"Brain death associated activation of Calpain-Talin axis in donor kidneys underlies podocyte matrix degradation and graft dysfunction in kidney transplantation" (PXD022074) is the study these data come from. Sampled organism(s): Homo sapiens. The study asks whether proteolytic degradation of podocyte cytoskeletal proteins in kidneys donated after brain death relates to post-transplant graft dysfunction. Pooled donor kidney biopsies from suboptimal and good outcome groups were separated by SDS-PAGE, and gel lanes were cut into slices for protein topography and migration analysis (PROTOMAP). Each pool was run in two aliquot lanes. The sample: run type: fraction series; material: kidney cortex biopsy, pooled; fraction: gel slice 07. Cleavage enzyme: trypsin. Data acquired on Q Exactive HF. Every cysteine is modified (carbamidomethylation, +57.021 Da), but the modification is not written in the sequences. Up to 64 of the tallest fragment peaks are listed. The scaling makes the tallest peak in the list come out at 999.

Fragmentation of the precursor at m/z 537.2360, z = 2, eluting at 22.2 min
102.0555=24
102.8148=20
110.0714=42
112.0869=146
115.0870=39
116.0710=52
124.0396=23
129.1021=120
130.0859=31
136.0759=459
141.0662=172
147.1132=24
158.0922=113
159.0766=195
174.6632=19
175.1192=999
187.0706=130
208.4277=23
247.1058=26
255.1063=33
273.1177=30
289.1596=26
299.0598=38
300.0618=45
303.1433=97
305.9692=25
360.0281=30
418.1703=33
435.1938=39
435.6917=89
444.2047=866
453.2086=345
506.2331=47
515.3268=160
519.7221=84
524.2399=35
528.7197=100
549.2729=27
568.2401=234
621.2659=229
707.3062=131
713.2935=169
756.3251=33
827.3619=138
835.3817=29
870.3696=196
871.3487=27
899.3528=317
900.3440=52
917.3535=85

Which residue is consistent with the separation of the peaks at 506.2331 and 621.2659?
Subtraction gives 115.0328, which matches the residue mass of aspartate (D) (115.0269).

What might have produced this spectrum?
1. GEYRDYDR | 0.95

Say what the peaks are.
102.0555 = immonium E, 112.0869 = immonium R-17, 136.0759 = immonium Y, 158.0922 = y1-17, 159.0766 = a2, 175.1192 = y1, 187.0706 = b2, 273.1177 = y2-17, 435.1938 = y3-18, 435.6917 = y6-17^2, 444.2047 = y6^2, 453.2086 = y3, 506.2331 = b4, 528.7197 = p-17^2, 568.2401 = y4, 621.2659 = b5, 707.3062 = y5-17, 870.3696 = y6-17, 899.3528 = b7

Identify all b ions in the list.
b2, b4, b5 and b7.